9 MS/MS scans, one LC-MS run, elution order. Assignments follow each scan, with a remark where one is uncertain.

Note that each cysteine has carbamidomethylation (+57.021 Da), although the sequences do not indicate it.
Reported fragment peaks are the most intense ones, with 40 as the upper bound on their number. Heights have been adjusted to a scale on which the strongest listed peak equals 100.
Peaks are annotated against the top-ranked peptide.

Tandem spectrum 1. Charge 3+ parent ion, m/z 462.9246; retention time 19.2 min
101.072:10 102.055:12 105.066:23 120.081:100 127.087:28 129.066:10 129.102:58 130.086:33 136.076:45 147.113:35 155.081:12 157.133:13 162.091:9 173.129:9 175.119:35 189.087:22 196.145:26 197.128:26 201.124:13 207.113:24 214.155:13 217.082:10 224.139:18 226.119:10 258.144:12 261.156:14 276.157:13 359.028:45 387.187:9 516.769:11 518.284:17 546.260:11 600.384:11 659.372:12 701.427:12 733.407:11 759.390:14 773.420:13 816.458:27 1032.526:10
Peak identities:
| m/z | ion |
|---|---|
| 147.113 | y1 +K |
| 600.384 | y5 |
| 701.427 | y6 +T |
| 816.458 | y7 +D |
| 1032.526 | y9 +SE |
| 516.769 | y9 2+ |
| 129.102 | y1-H2O |
| 130.086 | y1-NH3 |
| 224.139 | b2-H2O |
| 101.072 | a1 |
| 214.155 | a2 |
| 102.055 | immonium E |
Suggested sequence: QLISEDTTRPVK
Confidence in the match: 0.90
Monoisotopic mass: 1385.7514 Da; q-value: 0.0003; Source protein: WW domain-containing protein (PHATRDRAFT_40080, B7GAE9); Position in protein: 510-521; Order taken from the database: Q1-I3, S4-E5, T8-V11

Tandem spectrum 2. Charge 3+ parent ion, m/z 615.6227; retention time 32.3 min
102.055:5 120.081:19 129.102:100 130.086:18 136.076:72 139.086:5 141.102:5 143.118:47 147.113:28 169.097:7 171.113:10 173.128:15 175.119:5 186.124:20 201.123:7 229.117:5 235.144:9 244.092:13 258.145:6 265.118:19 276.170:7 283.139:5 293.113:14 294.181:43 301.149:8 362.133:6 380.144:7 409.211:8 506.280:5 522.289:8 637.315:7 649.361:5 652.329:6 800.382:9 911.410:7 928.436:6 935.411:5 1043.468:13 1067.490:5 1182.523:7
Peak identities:
| m/z | ion |
|---|---|
| 147.113 | y1 +K |
| 652.329 | y5 |
| 1067.490 | y9 |
| 1182.523 | y10 +D |
| 171.113 | b2 +AV |
| 129.102 | y1-H2O |
| 130.086 | y1-NH3 |
| 258.145 | y2-NH3 |
| 143.118 | a2 |
| 362.133 | int. YES-H2O |
| 380.144 | int. YES |
| 102.055 | immonium E |
| 120.081 | immonium F |
| 136.076 | immonium Y |
Suggested sequence: AVYESLDGDDKETFQK
Confidence in the match: 0.90
Monoisotopic mass: 1843.8476 Da; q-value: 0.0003; Order taken from the database: A1-V2, Y3-L6, G8-K11, E12-Q15
Further peaks fit a co-eluting peptide: GKDQYDLDFK, charge 2, m/z 614.80; its peaks: b2 186.124, y2 294.181, b3 301.149, y4 522.289, y5 637.315, y6 800.382, y7 928.436, b8 935.411, y8 1043.468

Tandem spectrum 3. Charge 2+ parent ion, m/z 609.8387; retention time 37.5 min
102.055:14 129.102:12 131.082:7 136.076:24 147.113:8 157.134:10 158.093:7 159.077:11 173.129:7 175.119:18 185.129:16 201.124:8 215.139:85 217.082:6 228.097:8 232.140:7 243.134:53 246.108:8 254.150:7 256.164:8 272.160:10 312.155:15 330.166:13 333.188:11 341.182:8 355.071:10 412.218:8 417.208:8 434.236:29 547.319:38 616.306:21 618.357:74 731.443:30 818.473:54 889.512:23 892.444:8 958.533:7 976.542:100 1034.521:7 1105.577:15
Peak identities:
| m/z | ion |
|---|---|
| 175.119 | y1 +R |
| 232.140 | y2 +G |
| 333.188 | y3 +T |
| 434.236 | y4 +T |
| 547.319 | y5 +I |
| 618.357 | y6 +A |
| 731.443 | y7 +L |
| 818.473 | y8 +S |
| 889.512 | y9 +A |
| 976.542 | y10 +S |
| 1105.577 | y11 +E |
| 243.134 | b2 +LE |
| 330.166 | b3 +S |
| 158.093 | y1-NH3 |
| 417.208 | y4-NH3 |
| 958.533 | y10-H2O |
| 312.155 | b3-H2O |
| 215.139 | a2 |
| 131.082 | int. SA-CO |
| 157.134 | int. LA-CO |
| 159.077 | int. SA |
| 173.129 | int. SL-CO |
| 185.129 | int. LA |
| 201.124 | int. SL |
| 217.082 | int. ES |
| 228.097 | int. SAS-H2O |
| 246.108 | int. SAS |
| 254.150 | int. ASL-H2O |
| 272.160 | int. ASL |
| 102.055 | immonium E |
Suggested sequence: LESASLAITTGR
Confidence in the match: 0.99
Monoisotopic mass: 1217.6616 Da; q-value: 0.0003; Source protein: Uncharacterized protein (PHATRDRAFT_bd1649, B7S406); Position in protein: 326-337; Order taken from the database: none

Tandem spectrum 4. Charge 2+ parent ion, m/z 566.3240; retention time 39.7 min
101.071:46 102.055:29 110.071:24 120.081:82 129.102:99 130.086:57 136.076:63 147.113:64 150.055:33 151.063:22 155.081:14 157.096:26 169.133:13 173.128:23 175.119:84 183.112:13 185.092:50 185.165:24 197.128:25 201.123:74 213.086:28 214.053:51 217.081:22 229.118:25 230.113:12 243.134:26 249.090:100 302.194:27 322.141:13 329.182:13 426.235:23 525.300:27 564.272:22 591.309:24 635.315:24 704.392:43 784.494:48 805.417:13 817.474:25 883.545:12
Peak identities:
| m/z | ion |
|---|---|
| 147.113 | y1 +K |
| 784.494 | y7 |
| 883.545 | y8 +V |
| 249.090 | b2 +TM[Oxidation] |
| 129.102 | y1-H2O |
| 130.086 | y1-NH3 |
| 185.092 | b2-CH4SO |
| 101.071 | immonium Q |
Suggested sequence: TM[Oxidation]VPVTQVLK
Confidence in the match: 0.90
Monoisotopic mass: 1130.6369 Da; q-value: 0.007; Source protein: Heat shock protein 70 (PTTT1_LOCUS41371, A0A8J9TAQ6); Position in protein: 403-412; Order taken from the database: T1-M2, P4-L9

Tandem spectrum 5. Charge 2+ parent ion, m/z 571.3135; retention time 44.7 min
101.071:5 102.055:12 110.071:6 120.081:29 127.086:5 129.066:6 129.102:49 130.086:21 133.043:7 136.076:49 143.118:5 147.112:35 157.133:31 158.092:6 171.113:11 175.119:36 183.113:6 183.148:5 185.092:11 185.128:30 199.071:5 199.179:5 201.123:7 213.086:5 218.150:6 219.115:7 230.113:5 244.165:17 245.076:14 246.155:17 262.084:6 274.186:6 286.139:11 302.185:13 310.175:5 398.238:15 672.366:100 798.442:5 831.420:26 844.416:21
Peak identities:
| m/z | ion |
|---|---|
| 175.119 | y1 +R |
| 246.155 | y2 +A |
| 672.366 | y6 |
| 844.416 | y8 +GD |
| 185.128 | b2 +LA |
| 158.092 | y1-NH3 |
| 157.133 | a2 |
| 286.139 | int. IGD |
| 102.055 | immonium E |
Suggested sequence: LAIGDPSLEAR
Confidence in the match: 0.99
Monoisotopic mass: 1140.6139 Da; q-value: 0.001; Source protein: ER membrane protein complex subunit 3 (PHATRDRAFT_22797, B7G8K6); Position in protein: 193-203; Order taken from the database: L1-A2, G4-D5, P6-E9

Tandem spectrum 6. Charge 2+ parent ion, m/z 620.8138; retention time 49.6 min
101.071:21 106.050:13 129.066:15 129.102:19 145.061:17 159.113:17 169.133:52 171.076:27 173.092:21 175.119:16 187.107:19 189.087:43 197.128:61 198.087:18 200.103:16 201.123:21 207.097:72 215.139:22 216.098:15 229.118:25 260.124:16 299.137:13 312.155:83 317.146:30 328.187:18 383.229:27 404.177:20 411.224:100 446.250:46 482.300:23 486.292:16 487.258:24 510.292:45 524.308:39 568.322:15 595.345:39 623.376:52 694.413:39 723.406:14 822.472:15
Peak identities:
| m/z | ion |
|---|---|
| 229.118 | b2 +LD |
| 328.187 | b3 +V |
| 129.102 | y1-H2O |
| 411.224 | b4-H2O |
| 201.123 | a2 |
| 101.071 | immonium Q |
Suggested sequence: LDVTTYSWQK
Confidence in the match: 0.60
Alternative assignments: something unlisted (0.40)

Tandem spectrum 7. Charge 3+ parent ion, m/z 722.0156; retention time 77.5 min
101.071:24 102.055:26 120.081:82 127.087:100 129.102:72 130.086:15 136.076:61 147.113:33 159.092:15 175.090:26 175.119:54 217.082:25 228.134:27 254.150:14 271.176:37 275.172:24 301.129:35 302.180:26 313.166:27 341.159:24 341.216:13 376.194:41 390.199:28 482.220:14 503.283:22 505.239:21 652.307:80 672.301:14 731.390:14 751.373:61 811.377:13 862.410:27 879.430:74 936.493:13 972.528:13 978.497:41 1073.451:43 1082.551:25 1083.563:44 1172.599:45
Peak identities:
| m/z | ion |
|---|---|
| 175.119 | y1 +R |
| 376.194 | y3 +SN |
| 505.239 | y4 +E |
| 652.307 | y5 +F |
| 751.373 | y6 +V |
| 879.430 | y7 +Q |
| 978.497 | y8 +V |
| 301.129 | b2 +YH |
| 672.301 | b5 +EEL |
| 1073.451 | b9 |
| 862.410 | y7-NH3 |
| 217.082 | int. SE |
| 228.134 | int. VQ |
| 341.216 | int. QLV |
| 101.071 | immonium Q |
| 102.055 | immonium E |
| 120.081 | immonium F |
| 136.076 | immonium Y |
Suggested sequence: YHEELGSEQLVQVFESNR
Confidence in the match: 0.99
Monoisotopic mass: 2163.0233 Da; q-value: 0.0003; Source protein: Clathrin heavy chain (CHC, B7G4Y3); Position in protein: 676-693; Order taken from the database: Y1-H2, E3-L5, G6-Q9, S16-N17

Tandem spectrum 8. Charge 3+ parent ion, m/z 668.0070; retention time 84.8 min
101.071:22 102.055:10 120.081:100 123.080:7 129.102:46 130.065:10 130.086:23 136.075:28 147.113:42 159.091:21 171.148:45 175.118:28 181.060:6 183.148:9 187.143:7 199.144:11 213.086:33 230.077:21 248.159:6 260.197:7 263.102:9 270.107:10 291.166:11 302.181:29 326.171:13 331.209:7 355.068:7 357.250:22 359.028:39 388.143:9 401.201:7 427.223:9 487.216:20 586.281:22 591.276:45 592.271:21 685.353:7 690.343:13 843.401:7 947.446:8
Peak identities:
| m/z | ion |
|---|---|
| 147.113 | y1 +K |
| 291.166 | y3 +SG |
| 591.276 | y6 +GNE |
| 690.343 | y7 +V |
| 947.446 | y9 +EQ |
| 199.144 | b2 +VV |
| 586.281 | b6 |
| 685.353 | b7 +V |
| 129.102 | y1-H2O |
| 130.086 | y1-NH3 |
| 171.148 | a2 |
| 388.143 | int. SGQD |
| 401.201 | int. DVVS |
| 101.071 | immonium Q |
| 102.055 | immonium E |
Suggested sequence: VVSGQDVVSAIEQVGNESGK
Confidence in the match: 0.90
Monoisotopic mass: 2001.0015 Da; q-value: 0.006; Source protein: Peptidyl-prolyl cis-trans isomerase (PHATRDRAFT_18274, B7FSV6); Position in protein: 140-159; Order taken from the database: S3-D6, V8-I11, E12-Q13, G15-E17, S18-G19

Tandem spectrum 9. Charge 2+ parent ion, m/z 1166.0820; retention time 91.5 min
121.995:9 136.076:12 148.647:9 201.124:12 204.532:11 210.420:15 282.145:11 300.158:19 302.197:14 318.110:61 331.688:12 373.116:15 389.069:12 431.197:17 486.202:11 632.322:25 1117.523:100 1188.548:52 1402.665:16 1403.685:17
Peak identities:
| m/z | ion |
|---|---|
| 632.322 | y6 |
| 1117.523 | y10 |
| 1188.548 | y11 +A |
| 1402.665 | y13 +TL |
| 318.110 | b3 +MGE |
| 431.197 | b4 +L |
| 201.124 | y2-NH3 |
| 373.116 | int. PDC |
| 486.202 | int. PDCI |
Suggested sequence: MGELLGQTVTLAPDCIGEEVAK
Confidence in the match: 0.90
Monoisotopic mass: 2330.1498 Da; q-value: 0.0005; Source protein: Phosphoglycerate kinase (PGK1, Q9M7P7); Position in protein: 123-144; Order taken from the database: M1-E3, L5-V9, T10-L11, P13-I16, G17-K22

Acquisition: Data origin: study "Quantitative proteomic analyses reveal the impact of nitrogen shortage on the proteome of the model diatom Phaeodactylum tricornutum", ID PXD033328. The sample was obtained from Phaeodactylum tricornutum. The study provides a reference proteome of the model diatom Phaeodactylum tricornutum under nitrogen shortage. Cells were grown for 7 days in triplicate flasks in nitrogen-rich (10N10P) or nitrate-free (00N10P) artificial seawater medium, and proteomes were compared by label-free quantitative proteomics. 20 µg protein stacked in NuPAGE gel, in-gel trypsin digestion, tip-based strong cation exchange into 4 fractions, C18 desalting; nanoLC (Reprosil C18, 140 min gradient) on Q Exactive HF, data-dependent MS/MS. Conditions of this sample: strain: Pt1 CCMP2561; material: cells; time: 7 days. The protein sample was treated with trypsin for digestion. Spectra from Q Exactive HF, fragmentation method HCD.